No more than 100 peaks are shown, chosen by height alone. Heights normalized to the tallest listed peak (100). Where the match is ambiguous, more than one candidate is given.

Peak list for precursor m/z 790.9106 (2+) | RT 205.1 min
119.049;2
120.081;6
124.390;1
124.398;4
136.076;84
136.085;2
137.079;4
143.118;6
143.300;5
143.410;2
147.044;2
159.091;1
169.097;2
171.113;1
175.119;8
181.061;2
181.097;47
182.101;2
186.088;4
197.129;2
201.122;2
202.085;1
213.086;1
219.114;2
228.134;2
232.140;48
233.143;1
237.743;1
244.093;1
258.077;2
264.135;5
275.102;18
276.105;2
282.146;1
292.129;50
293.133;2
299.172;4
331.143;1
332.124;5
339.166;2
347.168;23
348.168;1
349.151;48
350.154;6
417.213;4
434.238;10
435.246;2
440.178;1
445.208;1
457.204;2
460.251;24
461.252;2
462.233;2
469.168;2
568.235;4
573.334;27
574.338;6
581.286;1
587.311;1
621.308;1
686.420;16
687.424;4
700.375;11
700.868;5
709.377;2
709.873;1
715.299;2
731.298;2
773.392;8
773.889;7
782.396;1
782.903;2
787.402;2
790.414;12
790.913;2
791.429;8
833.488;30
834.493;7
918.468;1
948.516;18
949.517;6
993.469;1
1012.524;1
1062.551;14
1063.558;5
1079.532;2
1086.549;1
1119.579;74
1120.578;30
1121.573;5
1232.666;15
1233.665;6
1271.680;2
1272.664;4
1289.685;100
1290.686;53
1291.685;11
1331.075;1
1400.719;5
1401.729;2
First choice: YQGLGNDFLLIDGR
Confidence in the match: 50%
Other contenders: YQGLGNDFLLLDGR - 50%
These differ only by I and L, which have the same mass.
Measured neutral mass: 1579.807 Da
Marked peaks (best match):
ion	m/z
F immonium	120.08
Y immonium	136.08
Y immonium 13C	137.08
int. GL-CO	143.12
int. GL	171.11
y1+	175.12
int. QG	186.09
int. GLG	228.13
y2+	232.14
y2+ 13C	233.14
a2+	264.14
b2-NH3+	275.10
b2-NH3+ 13C	276.11
b2+	292.13
b2+ 13C	293.13
int. QGL	299.17
b3-H2O+	331.14
b3-NH3+	332.12
y3+	347.17
y3+ 13C	348.17
b3+	349.15
b3+ 13C	350.15
a4+	434.24
a4+ 13C	435.25
b4-NH3+	445.21
y4+	460.25
y4+ 13C	461.25
b4+	462.23
y5+	573.33
y5+ 13C	574.34
y6+	686.42
y6+ 13C	687.42
y13-H2O++	700.38
y13-NH3++	700.87
y13++	709.38
y13++ 13C	709.87
b7-NH3+	731.30
precursor-NH3++	782.40
precursor-NH3++ 13C	782.90
y7+	833.49
y7+ 13C	834.49
y8+	948.52
y8+ 13C	949.52
y9+	1062.55
y9+ 13C	1063.56
y10+	1119.58
y10+ 13C	1120.58
y10+ 13C2	1121.57
y11+	1232.67
y11+ 13C	1233.67
y12-H2O+	1271.68
y12-NH3+	1272.66
y12+	1289.69
y12+ 13C	1290.69
y12+ 13C2	1291.69
y13-NH3+	1400.72
y13-NH3+ 13C	1401.73

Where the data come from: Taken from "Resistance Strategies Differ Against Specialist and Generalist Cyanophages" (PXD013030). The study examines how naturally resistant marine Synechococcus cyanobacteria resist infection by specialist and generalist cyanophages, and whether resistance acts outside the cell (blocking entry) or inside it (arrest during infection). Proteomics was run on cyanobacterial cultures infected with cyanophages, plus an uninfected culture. Sample details: organism: Synechococcus; treatment: cyanophage infection. The digestion used trypsin. Mass spectrometer: Q Exactive. Fragmentation method: HCD.